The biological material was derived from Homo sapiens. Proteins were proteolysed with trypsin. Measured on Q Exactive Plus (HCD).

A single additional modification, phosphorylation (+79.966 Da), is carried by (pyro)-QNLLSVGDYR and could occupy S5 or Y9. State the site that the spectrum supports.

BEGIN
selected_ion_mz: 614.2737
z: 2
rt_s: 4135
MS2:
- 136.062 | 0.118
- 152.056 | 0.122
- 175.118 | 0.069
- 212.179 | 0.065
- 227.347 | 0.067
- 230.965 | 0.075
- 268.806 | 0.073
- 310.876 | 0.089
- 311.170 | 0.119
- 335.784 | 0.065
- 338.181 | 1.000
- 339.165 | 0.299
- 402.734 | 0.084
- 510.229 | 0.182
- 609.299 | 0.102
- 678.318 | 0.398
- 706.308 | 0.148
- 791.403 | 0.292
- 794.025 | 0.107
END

The site turns out to be S5: (pyro)-QNLLS(ph)VGDYR. The ion evidence from y2+ at 338.181, y4+ at 510.229 and y5+ at 609.299 matches a modified S5 and not a modification on Y9.

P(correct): 99%
Peak labels: 175.118: y1+, 311.170: a3+, 338.181: y2+, 339.165: b3+, 510.229: y4+, 609.299: y5+, 678.318: y6-H3PO4+, 791.403: y7-H3PO4+